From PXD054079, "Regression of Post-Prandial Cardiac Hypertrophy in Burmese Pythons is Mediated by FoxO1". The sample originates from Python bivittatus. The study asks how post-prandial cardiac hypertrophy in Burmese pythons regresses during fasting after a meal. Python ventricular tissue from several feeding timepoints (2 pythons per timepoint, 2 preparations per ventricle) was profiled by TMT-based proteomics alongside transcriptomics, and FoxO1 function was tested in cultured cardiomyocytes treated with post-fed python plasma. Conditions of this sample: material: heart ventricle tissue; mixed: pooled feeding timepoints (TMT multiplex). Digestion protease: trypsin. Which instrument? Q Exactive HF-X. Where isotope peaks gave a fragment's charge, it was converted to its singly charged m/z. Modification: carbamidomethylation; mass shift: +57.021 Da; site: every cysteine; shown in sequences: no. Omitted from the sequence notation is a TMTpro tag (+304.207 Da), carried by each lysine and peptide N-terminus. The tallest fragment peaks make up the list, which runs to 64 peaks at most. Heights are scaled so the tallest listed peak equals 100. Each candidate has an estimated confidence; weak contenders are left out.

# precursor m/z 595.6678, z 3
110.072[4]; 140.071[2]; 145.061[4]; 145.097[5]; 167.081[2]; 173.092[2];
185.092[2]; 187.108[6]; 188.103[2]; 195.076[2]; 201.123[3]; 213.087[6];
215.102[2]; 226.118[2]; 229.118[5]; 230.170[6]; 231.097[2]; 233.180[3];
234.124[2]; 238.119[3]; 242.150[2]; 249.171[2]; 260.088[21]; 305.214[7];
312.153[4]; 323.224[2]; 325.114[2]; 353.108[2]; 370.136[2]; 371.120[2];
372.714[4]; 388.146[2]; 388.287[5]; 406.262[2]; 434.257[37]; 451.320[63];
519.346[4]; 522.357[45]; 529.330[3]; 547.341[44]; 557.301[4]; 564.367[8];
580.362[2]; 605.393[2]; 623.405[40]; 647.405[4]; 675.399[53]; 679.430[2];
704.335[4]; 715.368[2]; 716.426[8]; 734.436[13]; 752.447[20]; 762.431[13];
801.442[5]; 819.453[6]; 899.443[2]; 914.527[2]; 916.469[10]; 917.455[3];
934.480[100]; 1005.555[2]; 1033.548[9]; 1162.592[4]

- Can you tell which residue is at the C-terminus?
  K, that is, lysine.

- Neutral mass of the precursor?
  That works out to 1783.982 Da: (m/z − 1.00728) × 3.

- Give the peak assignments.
  145.061: SG internal, 145.097: TA-CO internal, 173.092: TA internal, 187.108: DV-CO internal, 201.123: VE-CO internal, 213.087: ET-H2O internal, 215.102: DV internal, 229.118: VE internal, 231.097: ET internal, 242.150: IQ internal, 260.088: SGD internal, 305.214: whole tag, 388.146: QSGD internal, 406.262: a1, 434.257: b1, 451.320: y1, 519.346: a2, 522.357: y2, 529.330: b2-H2O, 547.341: b2, 605.393: y3-H2O, 623.405: y3, 647.405: a3, 675.399: b3, 734.436: y4-H2O, 752.447: y4, 762.431: b4, 801.442: b5-H2O, 819.453: b5, 916.469: b6-H2O, 917.455: b6-NH3, 934.480: b6, 1005.555: y7-H2O, 1033.548: b7, 1162.592: b8

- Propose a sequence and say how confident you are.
  EIQSGDVETAK
Confidence: firm, 99%

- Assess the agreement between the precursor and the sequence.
  Calc. m/z 595.6677, error +0.2 ppm.